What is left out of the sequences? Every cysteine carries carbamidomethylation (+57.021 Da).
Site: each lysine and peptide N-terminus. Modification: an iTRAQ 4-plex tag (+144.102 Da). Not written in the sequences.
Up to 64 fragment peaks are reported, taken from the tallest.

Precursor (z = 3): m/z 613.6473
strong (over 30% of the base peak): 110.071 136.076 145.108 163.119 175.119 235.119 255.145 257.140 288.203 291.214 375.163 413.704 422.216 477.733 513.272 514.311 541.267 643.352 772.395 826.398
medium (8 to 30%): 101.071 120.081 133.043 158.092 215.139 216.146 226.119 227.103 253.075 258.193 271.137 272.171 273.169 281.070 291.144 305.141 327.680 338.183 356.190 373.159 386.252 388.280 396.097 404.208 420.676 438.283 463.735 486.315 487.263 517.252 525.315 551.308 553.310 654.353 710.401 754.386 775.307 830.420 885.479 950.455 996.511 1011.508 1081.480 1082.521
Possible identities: {"VCHLGDQLEGVNTPR": "99%"}
Modified residues: only the fixed ones
Calculated mass: 1837.9227 Da
Matched intensity: 47%
From protein: Exocyst complex component 5 (Exoc5, Q3TPX4)
Taxon: Mus musculus
Observed mass: 1837.920 Da
Order not shown by the fragments: V1-C2, G10-V11, N12-T13
Annotated peaks: 101.071 -> Imm-Q | 110.071 -> Imm-H | 133.043 -> Imm-C(cam) | 145.108 -> tag ion | 158.092 -> y1-NH3 | 175.119 -> y1 | 255.145 -> y2-NH3 | 271.137 -> b3++ | 272.171 -> y2 | 327.680 -> b4++ | 356.190 -> b5++ | 404.208 -> b2 | 413.704 -> b6++ | 477.733 -> b7++ | 487.263 -> y4 | 513.272 -> a3 | 541.267 -> b3 | 643.352 -> y6 | 654.353 -> b4 | 754.386 -> y7-H2O | 772.395 -> y7 | 826.398 -> b6 | 885.479 -> y8 | 996.511 -> y9-NH3

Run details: Sample origin: Mus musculus. Sample conditions: material: sperm; itraq mix: Cmtm4 knockout and wild type. Protease: trypsin. Spectra from Q Exactive.